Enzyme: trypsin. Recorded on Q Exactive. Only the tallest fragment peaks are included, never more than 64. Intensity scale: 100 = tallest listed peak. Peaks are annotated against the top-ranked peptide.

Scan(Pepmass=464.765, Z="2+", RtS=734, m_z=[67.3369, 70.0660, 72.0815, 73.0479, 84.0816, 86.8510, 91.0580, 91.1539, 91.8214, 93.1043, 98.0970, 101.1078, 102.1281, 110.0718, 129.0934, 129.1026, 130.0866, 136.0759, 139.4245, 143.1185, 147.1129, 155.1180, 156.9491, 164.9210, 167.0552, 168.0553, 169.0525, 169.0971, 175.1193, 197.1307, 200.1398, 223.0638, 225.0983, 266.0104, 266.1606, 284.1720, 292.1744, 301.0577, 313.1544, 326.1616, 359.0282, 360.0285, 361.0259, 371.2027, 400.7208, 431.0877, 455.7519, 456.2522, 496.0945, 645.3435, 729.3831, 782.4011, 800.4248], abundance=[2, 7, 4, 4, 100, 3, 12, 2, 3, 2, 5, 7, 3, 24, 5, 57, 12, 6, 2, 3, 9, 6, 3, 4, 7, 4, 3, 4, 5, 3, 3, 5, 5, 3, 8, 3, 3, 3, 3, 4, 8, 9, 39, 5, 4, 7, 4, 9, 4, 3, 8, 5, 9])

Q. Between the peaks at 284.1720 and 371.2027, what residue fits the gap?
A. The gap equals 87.0307 and corresponds to serine (S), which has a residue mass of 87.0320.

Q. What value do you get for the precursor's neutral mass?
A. With 1.00728 as the proton mass, (m/z − 1.00728) × 2 = 927.515 Da.

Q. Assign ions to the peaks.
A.
147.11,y1
284.17,y2
371.20,y3
729.38,y7
800.42,y8
400.72,y8++
200.14,b2
129.10,y1-H2O
130.09,y1-NH3
266.16,y2-H2O
101.11,a1
455.75,p-H2O++
456.25,p-NH3++
72.08,immonium V
84.08,immonium K-NH3
110.07,immonium H

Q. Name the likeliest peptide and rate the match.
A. KAGTTVSHK [confident, 99%]

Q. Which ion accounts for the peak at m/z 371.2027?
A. m/z 371.2027 is due to y3, that is, the last 3 residues (SHK), charge 1+.

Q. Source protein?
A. Succinate--CoA ligase [ADP-forming] subunit alpha (sucD, A0R3M3), residues 43 to 51.